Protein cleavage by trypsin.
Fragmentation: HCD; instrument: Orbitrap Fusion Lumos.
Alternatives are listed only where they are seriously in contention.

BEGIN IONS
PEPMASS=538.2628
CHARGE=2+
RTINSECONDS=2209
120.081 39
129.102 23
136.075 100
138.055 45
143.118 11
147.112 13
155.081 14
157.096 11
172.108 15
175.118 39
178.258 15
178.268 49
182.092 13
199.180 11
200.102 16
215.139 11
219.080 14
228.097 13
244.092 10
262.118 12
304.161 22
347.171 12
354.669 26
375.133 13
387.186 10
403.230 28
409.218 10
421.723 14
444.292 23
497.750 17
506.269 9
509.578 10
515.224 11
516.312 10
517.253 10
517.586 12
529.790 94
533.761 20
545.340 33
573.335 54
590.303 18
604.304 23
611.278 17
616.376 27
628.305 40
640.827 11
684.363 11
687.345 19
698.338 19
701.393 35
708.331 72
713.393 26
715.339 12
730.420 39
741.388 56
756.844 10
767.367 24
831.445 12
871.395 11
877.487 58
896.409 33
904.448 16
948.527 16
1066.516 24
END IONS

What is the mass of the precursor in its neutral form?
That works out to 1074.511 Da: (m/z − 1.00728) × 2.

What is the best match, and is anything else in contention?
{"[+42.0106]-ANM[+15.9949]QGLVER": "99%"}

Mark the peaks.
175.12 [y1], 200.10 [a2], 228.10 [b2], 304.16 [y2], 375.13 [b3], 403.23 [y3], 516.31 [y4], 573.34 [y5], 684.36 [y6-NH3], 701.39 [y6]
Likely co-fragmented peptide: QAFNATAVVR [z=2] - 347.17 [b3], 444.29 [y4], 545.34 [y5], 616.38 [y6], 730.42 [y7], 877.49 [y8], 948.53 [y9]